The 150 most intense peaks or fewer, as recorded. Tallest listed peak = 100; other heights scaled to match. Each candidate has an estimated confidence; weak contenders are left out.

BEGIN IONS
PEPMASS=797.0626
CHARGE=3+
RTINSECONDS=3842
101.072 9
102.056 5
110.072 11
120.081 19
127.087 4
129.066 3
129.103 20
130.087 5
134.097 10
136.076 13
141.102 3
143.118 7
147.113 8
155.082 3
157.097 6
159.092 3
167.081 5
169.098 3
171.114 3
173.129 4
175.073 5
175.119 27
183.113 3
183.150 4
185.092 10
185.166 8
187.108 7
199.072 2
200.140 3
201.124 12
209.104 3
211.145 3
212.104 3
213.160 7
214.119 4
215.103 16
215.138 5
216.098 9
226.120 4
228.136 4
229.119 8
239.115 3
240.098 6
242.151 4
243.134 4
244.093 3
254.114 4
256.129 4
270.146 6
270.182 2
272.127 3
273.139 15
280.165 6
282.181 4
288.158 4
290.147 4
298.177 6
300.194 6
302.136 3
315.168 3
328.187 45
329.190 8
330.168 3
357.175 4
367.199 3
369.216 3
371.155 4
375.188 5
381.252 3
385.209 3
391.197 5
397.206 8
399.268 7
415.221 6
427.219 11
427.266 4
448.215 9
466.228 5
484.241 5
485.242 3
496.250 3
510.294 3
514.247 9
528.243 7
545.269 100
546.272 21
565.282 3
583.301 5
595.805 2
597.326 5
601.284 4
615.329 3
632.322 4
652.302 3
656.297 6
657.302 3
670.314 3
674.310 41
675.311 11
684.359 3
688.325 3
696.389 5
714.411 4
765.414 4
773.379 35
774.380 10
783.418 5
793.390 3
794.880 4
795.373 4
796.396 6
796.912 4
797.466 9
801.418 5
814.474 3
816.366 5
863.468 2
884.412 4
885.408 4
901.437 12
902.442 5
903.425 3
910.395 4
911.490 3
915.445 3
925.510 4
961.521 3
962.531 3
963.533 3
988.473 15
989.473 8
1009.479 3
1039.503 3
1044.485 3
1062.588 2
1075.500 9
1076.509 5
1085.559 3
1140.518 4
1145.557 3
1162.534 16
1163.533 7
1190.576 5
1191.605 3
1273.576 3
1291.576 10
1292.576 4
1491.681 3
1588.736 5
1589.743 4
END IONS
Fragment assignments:
175.12	y1 +R
290.15	y2 +D
391.20	y3 +T
448.22	y4 +G
545.27	y5 +P
273.14	y5++
674.31	y6 +E
773.38	y7 +V
901.44	y8 +Q
988.47	y9 +S
1075.50	y10 +S
1162.53	y11 +S
1291.58	y12 +E
1491.68	y14 +SL
1588.74	y15 +P
794.88	y15++
1145.56	y22++
215.10	b2 +VD
328.19	b3 +L
714.41	b7
216.10	y4-NH3++
528.24	y5-NH3
656.30	y6-H2O
884.41	y8-NH3
1273.58	y12-H2O
696.39	b7-H2O
783.42	b8-H2O
187.11	a2
300.19	a3
127.09	int PG-CO
155.08	int PG
157.10	int SP-CO
167.08	int SP-H2O
173.13	int SL-CO
175.07	int SS
183.11	int SL-H2O
185.09	int SP
185.17	int LV-CO
200.14	int QV-CO
201.12	int SL
213.16	int LV
215.14	int LE-CO
228.14	int QV
229.12	int DL
243.13	int LE
254.11	int SPS-H2O
256.13	int PGT
270.15	int SSL-H2O
272.13	int SPS
280.17	int LSP-H2O
288.16	int SSL
298.18	int LSP
315.17	int SQV
330.17	int SLE
357.18	int QVE
371.16	int PGTD
375.19	int SSLS
385.21	int SLSP
415.22	int DLVS
427.22	int PSLE
601.28	int PSLESS
101.07	Q immonium
102.06	E immonium
329.19	b3 isotope
546.27	y5 isotope
657.30	y6-H2O isotope
675.31	y6 isotope
774.38	y7 isotope
885.41	y8-NH3 isotope
902.44	y8 isotope
989.47	y9 isotope
1076.51	y10 isotope
1163.53	y11 isotope
1292.58	y12 isotope
1589.74	y15 isotope
Putative peptide: VDLVSSLSPSLESSSQVEPGTDR (0.98)
Modifications: none; Elemental formula: C99H165N27O41; Mass error: +0.1 ppm; Intensity explained: 67%; Bonds covered: 18 of 22; Protein: Enoyl-CoA delta isomerase 2 (ECI2, O75521); Protein positions: 112-134; Measured neutral mass: 2388.166 Da; Stretches of unproven order: V4-L7, S10-L11

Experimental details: The sample comes from Homo sapiens. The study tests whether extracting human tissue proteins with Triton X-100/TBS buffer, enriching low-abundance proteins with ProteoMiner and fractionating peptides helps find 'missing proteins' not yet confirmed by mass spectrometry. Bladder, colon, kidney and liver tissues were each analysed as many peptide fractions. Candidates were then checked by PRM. Conditions of this sample: material: liver tissue; method: LC-MS/MS, Q Exactive HF. Fragmented by HCD.